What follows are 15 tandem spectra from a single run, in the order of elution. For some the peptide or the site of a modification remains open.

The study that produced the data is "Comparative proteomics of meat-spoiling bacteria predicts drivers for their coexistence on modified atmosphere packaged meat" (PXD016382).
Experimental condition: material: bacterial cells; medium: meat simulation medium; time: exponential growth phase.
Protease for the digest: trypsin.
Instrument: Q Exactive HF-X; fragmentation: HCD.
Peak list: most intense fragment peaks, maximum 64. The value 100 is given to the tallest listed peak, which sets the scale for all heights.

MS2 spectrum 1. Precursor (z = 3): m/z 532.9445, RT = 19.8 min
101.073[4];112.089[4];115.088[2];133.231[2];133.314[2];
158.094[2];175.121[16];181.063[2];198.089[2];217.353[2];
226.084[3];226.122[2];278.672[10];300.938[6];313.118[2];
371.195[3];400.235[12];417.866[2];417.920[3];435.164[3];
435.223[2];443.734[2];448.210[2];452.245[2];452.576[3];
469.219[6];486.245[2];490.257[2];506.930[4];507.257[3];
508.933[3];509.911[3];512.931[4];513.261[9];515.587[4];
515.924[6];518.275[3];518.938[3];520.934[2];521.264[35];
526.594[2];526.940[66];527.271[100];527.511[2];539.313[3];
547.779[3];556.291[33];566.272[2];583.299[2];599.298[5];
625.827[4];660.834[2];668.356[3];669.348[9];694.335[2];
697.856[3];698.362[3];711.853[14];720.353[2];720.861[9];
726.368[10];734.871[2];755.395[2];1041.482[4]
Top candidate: QNSRPQNSERPQR
Est. probability: 99%
PTMs: none | Monoisotopic mass: 1595.7877 Da | Mass error: +15.0 ppm | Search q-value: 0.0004 | Peptide ends: one end was not made by the enzyme
Annotated peaks: 101.073 a1, 112.089 imm R-17, 158.094 y1-17, 175.121 y1, 226.084 b2-17, 226.122 internal-PQ, 278.672 y4^2+, 313.118 b3-17, 400.235 y3, 435.223 y7-17^2+, 443.734 y7^2+, 448.210 b8-17^2+, 452.245 y11^3+, 452.576 y11^3+ M+1, 469.219 b4-17, 486.245 b4, 490.257 y12^3+, 526.940 parent-18^3+, 527.271 parent-17^3+, 539.313 y4-17, 547.779 y9-17^2+, 556.291 y9^2+, 566.272 b5-17, 583.299 b5, 599.298 b10^2+, 625.827 y10-17^2+, 668.356 y5-17, 669.348 y11-17^2+, 694.335 b6-17, 711.853 b12^2+, 726.368 y12-17^2+, 734.871 y12^2+, 755.395 y6-17, 1041.482 b9

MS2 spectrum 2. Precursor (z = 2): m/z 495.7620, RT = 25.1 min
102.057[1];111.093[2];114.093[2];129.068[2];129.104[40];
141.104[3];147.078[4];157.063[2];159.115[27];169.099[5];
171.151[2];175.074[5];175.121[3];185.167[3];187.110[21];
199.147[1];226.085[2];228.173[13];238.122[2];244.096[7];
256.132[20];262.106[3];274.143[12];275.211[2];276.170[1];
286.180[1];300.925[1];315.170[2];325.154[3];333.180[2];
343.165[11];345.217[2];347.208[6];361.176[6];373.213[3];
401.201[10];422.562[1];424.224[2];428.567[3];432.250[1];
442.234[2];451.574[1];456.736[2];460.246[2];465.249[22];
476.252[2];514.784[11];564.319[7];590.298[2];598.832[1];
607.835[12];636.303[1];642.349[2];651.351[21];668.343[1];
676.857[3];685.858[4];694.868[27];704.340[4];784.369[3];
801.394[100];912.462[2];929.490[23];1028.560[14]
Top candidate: no confident match

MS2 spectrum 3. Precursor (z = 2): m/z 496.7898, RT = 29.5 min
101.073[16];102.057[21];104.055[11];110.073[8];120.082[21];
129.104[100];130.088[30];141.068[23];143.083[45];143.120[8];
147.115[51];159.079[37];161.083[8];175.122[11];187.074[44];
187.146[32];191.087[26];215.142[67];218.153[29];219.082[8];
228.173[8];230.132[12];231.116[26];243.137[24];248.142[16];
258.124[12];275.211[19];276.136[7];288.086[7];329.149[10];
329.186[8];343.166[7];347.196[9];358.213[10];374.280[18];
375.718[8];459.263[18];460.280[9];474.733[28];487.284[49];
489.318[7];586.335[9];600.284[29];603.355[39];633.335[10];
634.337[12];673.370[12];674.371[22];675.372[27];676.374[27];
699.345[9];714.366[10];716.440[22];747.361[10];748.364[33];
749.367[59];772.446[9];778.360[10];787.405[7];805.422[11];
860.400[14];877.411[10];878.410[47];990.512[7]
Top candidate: QFINDVKK via the M+1 peak
Est. probability: 99%
PTMs: none | Monoisotopic mass: 990.5498 Da | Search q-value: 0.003
Annotated peaks: 101.073 a1, 120.082 imm F, 129.104 y1-18, 130.088 y1-17, 147.115 y1, 248.142 a2, 258.124 b2-18, 275.211 y2, 276.136 b2, 329.149 internal-NDV, 343.166 internal-IND, 374.280 y3, 487.284 parent-18^2+, 586.335 y5-17, 600.284 b5-18, 603.355 y5, 699.345 b6-18, 716.440 y6

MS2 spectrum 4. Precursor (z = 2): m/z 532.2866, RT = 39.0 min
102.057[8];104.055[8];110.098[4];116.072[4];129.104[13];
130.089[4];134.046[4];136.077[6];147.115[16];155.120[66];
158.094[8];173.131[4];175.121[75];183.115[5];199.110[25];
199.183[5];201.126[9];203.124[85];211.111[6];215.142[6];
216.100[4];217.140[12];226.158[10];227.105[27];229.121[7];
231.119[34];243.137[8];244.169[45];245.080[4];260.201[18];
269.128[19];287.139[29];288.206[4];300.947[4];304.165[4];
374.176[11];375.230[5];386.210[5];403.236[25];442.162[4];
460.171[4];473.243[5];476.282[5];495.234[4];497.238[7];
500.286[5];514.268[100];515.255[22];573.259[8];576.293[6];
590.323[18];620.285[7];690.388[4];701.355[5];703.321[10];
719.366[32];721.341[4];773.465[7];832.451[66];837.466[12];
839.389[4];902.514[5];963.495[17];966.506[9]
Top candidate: VMIENTDLK via the M+1 peak
Est. probability: 99%
PTMs: none | Monoisotopic mass: 1061.5427 Da | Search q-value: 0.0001
Annotated peaks: 102.057 imm E, 104.055 imm M, 129.104 y1-18, 130.089 y1-17, 147.115 y1, 203.124 a2, 231.119 b2, 260.201 y2, 375.230 y3, 460.171 internal-ENTD, 476.282 y4, 590.323 y5, 701.355 y6-18, 719.366 y6, 832.451 y7, 963.495 y8

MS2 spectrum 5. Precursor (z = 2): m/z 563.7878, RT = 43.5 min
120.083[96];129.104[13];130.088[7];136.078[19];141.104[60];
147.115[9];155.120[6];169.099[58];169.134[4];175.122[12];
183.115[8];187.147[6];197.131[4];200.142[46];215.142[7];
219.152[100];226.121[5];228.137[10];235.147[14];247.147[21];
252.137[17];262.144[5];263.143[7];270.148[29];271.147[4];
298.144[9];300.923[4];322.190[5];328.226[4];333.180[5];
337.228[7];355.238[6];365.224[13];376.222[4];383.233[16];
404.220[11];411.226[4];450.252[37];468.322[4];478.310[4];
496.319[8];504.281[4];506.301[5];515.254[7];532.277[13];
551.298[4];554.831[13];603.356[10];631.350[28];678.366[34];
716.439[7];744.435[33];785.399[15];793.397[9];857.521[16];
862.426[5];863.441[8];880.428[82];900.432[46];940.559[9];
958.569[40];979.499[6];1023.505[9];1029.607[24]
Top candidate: FVSDLN[Deamidated]QFR
Est. probability: 98%
PTMs: deamidation on N6 | Monoisotopic mass: 1125.5455 Da | Mass error: +13.8 ppm | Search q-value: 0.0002
Annotated peaks: 120.083 imm F, 175.122 y1, 219.152 a2, 247.147 b2, 322.190 y2, 450.252 y3, 678.366 y5, 793.397 y6, 880.428 y7, 979.499 y8

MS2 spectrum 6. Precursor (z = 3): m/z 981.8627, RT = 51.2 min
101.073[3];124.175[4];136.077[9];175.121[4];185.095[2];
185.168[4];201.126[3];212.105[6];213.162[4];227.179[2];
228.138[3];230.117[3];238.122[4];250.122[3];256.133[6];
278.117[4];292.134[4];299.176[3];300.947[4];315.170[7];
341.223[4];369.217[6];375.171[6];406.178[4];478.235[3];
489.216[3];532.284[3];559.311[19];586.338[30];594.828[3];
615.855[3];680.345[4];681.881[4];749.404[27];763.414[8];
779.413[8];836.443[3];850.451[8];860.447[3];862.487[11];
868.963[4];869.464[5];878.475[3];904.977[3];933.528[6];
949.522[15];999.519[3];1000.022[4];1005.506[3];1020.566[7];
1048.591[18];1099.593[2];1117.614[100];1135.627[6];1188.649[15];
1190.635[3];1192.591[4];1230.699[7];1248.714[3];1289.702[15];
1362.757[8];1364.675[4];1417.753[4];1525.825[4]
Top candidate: LVNDTHVAVVSINYQTAPSAIYPSQVR via the M+1 peak
Est. probability: 98%
PTMs: none | Monoisotopic mass: 2941.5298 Da | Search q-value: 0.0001
Annotated peaks: 101.073 imm Q, 136.077 imm Y, 175.121 y1, 185.095 internal-PS, 185.168 a2, 201.126 internal-SI, 212.105 internal-QT-18, 213.162 b2, 228.138 internal-IN, 230.117 internal-QT, 238.122 internal-APS-18, 250.122 internal-NY-28, 256.133 internal-APS, 278.117 internal-NY, 292.134 internal-YQ, 315.170 internal-SIN, 369.217 internal-PSAI, 406.178 internal-NYQ, 478.235 internal-SINY, 532.284 internal-PSAIY, 559.311 y10^2+, 586.338 y5, 594.828 y11^2+, 615.855 b12-18^2+, 680.345 b6, 681.881 b13^2+, 749.404 y6, 763.414 b14^2+, 779.413 b7, 850.451 b8, 862.487 y7, 868.963 b16-18^2+, 869.464 b16-18^2+ M+1, 904.977 b17-17^2+, 933.528 y8, 949.522 b9, 1020.566 y9, 1048.591 b10, 1099.593 y10-18, 1117.614 y10, 1135.627 b11, 1188.649 y11, 1230.699 b12-18, 1248.714 b12, 1289.702 y12, 1362.757 b13, 1417.753 y13, 1525.825 b14

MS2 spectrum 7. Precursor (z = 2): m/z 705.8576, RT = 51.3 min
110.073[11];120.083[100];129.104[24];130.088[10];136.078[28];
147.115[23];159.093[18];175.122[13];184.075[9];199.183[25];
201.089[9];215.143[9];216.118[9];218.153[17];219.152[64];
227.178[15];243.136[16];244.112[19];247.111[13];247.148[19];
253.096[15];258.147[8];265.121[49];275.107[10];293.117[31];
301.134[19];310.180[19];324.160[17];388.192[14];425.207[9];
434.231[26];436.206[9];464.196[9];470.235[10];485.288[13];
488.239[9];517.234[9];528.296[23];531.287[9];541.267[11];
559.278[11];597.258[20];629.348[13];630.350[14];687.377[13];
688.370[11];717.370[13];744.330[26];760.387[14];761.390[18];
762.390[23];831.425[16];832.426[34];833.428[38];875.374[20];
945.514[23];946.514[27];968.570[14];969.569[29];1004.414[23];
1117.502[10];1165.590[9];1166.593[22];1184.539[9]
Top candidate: GWGYLAMTPGQAR via the M+3 peak
Est. probability: 90%
PTMs: none | Monoisotopic mass: 1406.6765 Da | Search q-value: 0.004
Annotated peaks: 136.078 imm Y, 159.093 imm W, 175.122 y1, 216.118 a2, 244.112 b2, 301.134 b3, 436.206 a4, 464.196 b4, 528.296 y5, 559.278 b5-18, 629.348 y6, 630.350 y6 M+1, 760.387 y7, 761.390 y7 M+1, 762.390 y7 M+2, 831.425 y8, 832.426 y8 M+1, 833.428 y8 M+2

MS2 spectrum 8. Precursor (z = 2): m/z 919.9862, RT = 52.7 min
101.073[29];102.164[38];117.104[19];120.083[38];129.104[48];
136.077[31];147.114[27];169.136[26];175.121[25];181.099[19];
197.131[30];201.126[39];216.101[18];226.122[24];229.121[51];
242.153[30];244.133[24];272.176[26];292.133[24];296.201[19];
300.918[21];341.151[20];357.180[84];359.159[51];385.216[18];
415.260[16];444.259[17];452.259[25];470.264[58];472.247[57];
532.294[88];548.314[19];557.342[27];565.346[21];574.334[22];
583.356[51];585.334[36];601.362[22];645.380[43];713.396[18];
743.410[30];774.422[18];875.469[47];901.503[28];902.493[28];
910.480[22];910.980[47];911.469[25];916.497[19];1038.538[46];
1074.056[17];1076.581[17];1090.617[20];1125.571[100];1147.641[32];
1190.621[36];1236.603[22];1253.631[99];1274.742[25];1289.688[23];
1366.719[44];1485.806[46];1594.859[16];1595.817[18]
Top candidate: DKDLLQSYTELPYPR via the M+1 peak
Est. probability: 99%
PTMs: none | Monoisotopic mass: 1836.9258 Da | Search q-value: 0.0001
Annotated peaks: 101.073 imm Q, 136.077 imm Y, 175.121 y1, 226.122 b2-18, 244.133 b2, 272.176 y2, 341.151 b3-18, 359.159 b3, 470.264 internal-DLLQ, 472.247 b4, 532.294 y4, 585.334 b5, 645.380 y5, 713.396 b6, 774.422 y6, 875.469 y7, 910.480 parent-18^2+, 910.980 parent-17^2+, 1038.538 y8, 1125.571 y9, 1236.603 y10-17, 1253.631 y10, 1366.719 y11

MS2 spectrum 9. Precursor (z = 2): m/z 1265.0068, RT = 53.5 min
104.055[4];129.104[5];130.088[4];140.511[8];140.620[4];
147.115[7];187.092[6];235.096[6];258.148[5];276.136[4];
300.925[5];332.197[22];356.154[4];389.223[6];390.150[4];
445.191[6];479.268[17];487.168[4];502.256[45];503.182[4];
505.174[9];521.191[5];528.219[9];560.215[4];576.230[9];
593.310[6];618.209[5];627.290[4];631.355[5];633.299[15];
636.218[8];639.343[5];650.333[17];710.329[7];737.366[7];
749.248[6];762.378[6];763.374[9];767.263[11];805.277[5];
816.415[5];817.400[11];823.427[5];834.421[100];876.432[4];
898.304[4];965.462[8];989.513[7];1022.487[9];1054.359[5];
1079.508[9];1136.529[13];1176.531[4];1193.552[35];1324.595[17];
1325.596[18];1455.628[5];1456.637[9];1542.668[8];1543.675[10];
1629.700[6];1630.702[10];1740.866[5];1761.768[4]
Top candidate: MMGGSGMDMSSMMGGGGMPSGNFGQK via the M+2 peak
Est. probability: 98%
PTMs: none | Monoisotopic mass: 2525.9598 Da | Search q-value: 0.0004
Annotated peaks: 104.055 imm M, 129.104 y1-18, 130.088 y1-17, 147.115 y1, 235.096 a2, 258.148 y2-17, 332.197 y3, 479.268 y4, 503.182 b6-18, 521.191 b6, 593.310 y5, 650.333 y6, 737.366 y7, 749.248 b8-18, 767.263 b8, 816.415 y8-18, 817.400 y8-17, 834.421 y8, 898.304 b9, 965.462 y9, 1022.487 y10, 1054.359 b11-18, 1079.508 y11, 1136.529 y12, 1176.531 y13-17, 1193.552 y13, 1324.595 y14, 1325.596 y14 M+1, 1455.628 y15, 1456.637 y15 M+1, 1542.668 y16, 1543.675 y16 M+1, 1629.700 y17, 1630.702 y17 M+1

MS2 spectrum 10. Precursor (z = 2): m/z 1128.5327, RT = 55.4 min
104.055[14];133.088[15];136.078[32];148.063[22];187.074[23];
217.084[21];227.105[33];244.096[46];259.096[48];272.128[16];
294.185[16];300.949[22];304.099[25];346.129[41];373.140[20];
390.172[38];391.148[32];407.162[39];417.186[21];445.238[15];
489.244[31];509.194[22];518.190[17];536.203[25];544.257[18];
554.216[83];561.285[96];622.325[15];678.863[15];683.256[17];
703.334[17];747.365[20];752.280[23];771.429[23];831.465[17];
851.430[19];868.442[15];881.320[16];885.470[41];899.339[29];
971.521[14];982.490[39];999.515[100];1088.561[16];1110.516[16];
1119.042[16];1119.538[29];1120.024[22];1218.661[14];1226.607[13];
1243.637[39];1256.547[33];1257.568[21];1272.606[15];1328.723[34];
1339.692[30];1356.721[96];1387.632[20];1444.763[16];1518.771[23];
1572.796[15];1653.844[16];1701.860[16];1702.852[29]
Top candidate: QRFEPLNNPFISEEYGGEE via the M+1 peak
Est. probability: 99%
PTMs: none | Monoisotopic mass: 2254.0178 Da | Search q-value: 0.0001
Annotated peaks: 136.078 imm Y, 148.063 y1, 187.074 internal-GE, 217.084 internal-SE, 227.105 internal-EP, 244.096 internal-GGE, 259.096 y2-18, 346.129 internal-SEE, 373.140 y4-18, 391.148 y4, 407.162 internal-EYGG, 509.194 internal-SEEY, 536.203 y5-18, 544.257 b4-17, 554.216 y5, 561.285 b4, 622.325 b10^2+, 678.863 b11^2+, 683.256 y6, 703.334 internal-PFISEE, 771.429 b6, 851.430 b14^2+, 868.442 b7-17, 881.320 y8-18, 885.470 b7, 899.339 y8, 971.521 a8, 982.490 b8-17, 999.515 b8, 1226.607 b10-17, 1243.637 b10, 1256.547 y11, 1328.723 a11, 1339.692 b11-17, 1356.721 b11, 1572.796 b13, 1701.860 b14, 1702.852 b14 M+1

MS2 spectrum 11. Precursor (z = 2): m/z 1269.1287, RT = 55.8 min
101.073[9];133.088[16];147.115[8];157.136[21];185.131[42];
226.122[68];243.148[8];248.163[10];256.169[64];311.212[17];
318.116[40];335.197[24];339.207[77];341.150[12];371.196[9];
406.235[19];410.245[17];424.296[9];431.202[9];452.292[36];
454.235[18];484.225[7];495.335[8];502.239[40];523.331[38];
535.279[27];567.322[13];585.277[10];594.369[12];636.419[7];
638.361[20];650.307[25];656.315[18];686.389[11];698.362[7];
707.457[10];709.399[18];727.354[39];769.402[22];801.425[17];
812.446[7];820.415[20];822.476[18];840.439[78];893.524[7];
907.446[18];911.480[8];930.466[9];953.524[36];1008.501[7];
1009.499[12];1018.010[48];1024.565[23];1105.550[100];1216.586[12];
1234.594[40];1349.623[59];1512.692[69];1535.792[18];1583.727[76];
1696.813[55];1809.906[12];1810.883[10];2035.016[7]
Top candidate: ALAMDPQILAYDEPTSGLDEASTK via the M+1 peak
Est. probability: 99%
PTMs: none | Monoisotopic mass: 2535.2051 Da | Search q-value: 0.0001
Annotated peaks: 101.073 imm Q, 147.115 y1, 157.136 a2, 185.131 b2, 226.122 internal-PQ, 248.163 y2, 256.169 b3, 318.116 internal-AMD, 335.197 y3, 339.207 internal-PQI, 341.150 internal-DPQ, 406.235 y4, 431.202 internal-LAMD, 452.292 internal-PQIL, 454.235 internal-DPQI, 484.225 b5-18, 502.239 b5, 523.331 internal-PQILA, 535.279 y5, 650.307 y6, 727.354 b7, 812.446 a8, 820.415 y8, 840.439 b8, 907.446 y9, 953.524 b9, 1008.501 y10, 1009.499 y19-17^2+, 1018.010 y19^2+, 1024.565 b10, 1105.550 y11, 1216.586 y12-18, 1234.594 y12, 1349.623 y13, 1512.692 y14, 1583.727 y15, 1696.813 y16, 1809.906 y17, 2035.016 y19

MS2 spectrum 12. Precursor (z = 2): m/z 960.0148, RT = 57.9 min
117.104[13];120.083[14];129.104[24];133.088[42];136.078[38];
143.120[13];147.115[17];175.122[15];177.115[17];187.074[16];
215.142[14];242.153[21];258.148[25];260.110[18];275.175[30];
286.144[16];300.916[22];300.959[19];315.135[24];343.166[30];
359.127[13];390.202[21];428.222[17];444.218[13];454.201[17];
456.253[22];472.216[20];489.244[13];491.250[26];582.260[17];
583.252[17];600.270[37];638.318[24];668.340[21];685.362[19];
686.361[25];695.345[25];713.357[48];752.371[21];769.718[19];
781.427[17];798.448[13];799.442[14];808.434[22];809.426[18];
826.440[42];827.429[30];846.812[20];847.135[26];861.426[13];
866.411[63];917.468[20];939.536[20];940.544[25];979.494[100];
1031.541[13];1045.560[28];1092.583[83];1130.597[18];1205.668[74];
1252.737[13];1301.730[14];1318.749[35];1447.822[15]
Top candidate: LGDGEQLLIINNFTDQK via the M+1 peak
Est. probability: 99%
PTMs: none | Monoisotopic mass: 1916.9844 Da | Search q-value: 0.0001
Annotated peaks: 120.083 imm F, 129.104 y1-18, 143.120 a2, 147.115 y1, 187.074 internal-GE, 242.153 internal-QL, 258.148 a3, 275.175 y2, 286.144 b3, 315.135 internal-GEQ, 343.166 b4, 359.127 internal-GDGE, 390.202 y3, 428.222 internal-GEQL, 444.218 a5, 454.201 b5-18, 472.216 b5, 491.250 y4, 582.260 b6-18, 600.270 b6, 638.318 y5, 685.362 a7, 686.361 a7 M+1, 695.345 b7-18, 713.357 b7, 752.371 y6, 798.448 a8, 808.434 b8-18, 826.440 b8, 866.411 y7, 939.536 b9, 940.544 b9 M+1, 979.494 y8, 1092.583 y9, 1205.668 y10, 1301.730 y11-17, 1318.749 y11

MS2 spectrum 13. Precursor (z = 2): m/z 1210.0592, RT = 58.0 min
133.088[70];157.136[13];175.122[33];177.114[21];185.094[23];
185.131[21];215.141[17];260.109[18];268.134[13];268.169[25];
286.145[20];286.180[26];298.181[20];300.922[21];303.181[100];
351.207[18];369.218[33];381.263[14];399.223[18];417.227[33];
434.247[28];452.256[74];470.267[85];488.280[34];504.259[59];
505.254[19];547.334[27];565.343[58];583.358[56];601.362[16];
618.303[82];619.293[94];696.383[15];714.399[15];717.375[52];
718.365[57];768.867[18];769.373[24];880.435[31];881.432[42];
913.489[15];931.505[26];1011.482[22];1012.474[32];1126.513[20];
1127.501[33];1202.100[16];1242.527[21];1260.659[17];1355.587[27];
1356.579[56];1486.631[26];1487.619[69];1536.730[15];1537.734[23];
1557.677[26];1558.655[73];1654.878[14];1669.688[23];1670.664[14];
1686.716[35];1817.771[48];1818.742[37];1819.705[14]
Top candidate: ALTTTIMQAMNDDMYVN[Deamidated]SNQR via the M+1 peak
Est. probability: 70%
Other possibilities: ALTTTIMQAMN[Deamidated]DDMYVNSNQR via the M+1 peak, probability 20%
Annotated peaks (best match): 157.136 a2, 175.122 y1, 185.131 b2, 268.169 b3-18, 286.180 b3, 303.181 y2, 369.218 b4-18, 417.227 y3, 470.267 b5-18, 488.280 b5, 504.259 y4, 583.358 b6-18, 601.362 b6, 619.293 y5, 714.399 b7-18, 718.365 y6, 881.432 y7, 913.489 b9-18, 931.505 b9, 1012.474 y8, 1127.501 y9, 1242.527 y10, 1356.579 y11, 1487.619 y12, 1558.655 y13, 1669.688 y14-17, 1686.716 y14, 1817.771 y15

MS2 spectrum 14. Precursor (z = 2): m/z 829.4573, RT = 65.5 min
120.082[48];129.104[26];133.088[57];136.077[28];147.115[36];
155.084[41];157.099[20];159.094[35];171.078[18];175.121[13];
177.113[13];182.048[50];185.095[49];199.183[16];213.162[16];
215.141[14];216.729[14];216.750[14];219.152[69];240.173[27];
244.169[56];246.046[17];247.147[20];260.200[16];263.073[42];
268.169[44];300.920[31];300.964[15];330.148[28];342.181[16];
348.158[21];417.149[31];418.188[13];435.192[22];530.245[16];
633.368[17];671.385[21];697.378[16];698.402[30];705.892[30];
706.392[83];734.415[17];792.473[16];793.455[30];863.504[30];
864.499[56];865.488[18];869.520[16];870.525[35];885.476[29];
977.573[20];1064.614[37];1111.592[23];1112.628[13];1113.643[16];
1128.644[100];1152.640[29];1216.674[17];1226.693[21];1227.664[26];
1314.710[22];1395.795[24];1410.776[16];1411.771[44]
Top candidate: FVPSYSIASFVQ[Deamidated]AIK
Est. probability: 90%
PTMs: deamidation on Q12 | Monoisotopic mass: 1656.8763 Da | Mass error: +14.3 ppm | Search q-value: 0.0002
Annotated peaks: 120.082 imm F, 129.104 y1-18, 136.077 imm Y, 147.115 y1, 219.152 a2, 247.147 b2, 260.200 y2, 330.148 internal-PSY-18, 348.158 internal-PSY, 435.192 internal-PSYS, 697.378 y13-18^2+, 706.392 y13^2+, 793.455 y7, 864.499 y8, 977.573 y9, 1064.614 y10, 1227.664 y11, 1314.710 y12, 1411.771 y13

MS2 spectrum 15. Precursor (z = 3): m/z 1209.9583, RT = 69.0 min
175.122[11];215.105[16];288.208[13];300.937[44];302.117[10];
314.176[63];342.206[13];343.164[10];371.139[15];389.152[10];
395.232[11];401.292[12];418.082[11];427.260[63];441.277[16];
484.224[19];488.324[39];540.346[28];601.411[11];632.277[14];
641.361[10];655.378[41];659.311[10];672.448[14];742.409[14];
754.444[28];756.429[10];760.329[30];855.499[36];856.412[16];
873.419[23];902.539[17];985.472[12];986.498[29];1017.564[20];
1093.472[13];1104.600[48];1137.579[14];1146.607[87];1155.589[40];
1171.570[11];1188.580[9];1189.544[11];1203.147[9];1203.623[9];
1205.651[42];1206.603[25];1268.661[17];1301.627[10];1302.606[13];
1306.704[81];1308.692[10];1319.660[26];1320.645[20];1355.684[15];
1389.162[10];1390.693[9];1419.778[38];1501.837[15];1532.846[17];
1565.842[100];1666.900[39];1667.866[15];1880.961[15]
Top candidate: LNDAYVGM[Oxidation]NDIIPESGNFQLITTSDTEALSLLR via the M+1 peak
Est. probability: 85%
Other possibilities: LNDAYVGMNDIIP[Oxidation]ESGNFQLITTSDTEALSLLR via the M+1 peak, probability 10%; LNDAYVGM[Oxidation]N[Deamidated]DIIPESGNFQLITTSDTEALSLLR, probability 5%
PTMs: oxidation on M8 | Monoisotopic mass: 3625.7822 Da | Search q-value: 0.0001
Annotated peaks (best match): 175.122 y1, 288.208 y2, 314.176 internal-EAL, 342.206 internal-DII, 343.164 b3, 401.292 y3, 488.324 y4, 601.411 y5, 632.277 internal-PESGNF, 659.311 b6-17, 672.448 y6, 902.539 y8, 1017.564 y9, 1104.600 y10, 1137.579 y21-18^2+, 1146.607 y21^2+, 1203.147 y22^2+, 1203.623 parent-18^3+, 1205.651 y11, 1306.704 y12, 1308.692 y24-17^2+, 1419.778 y13, 1532.846 y14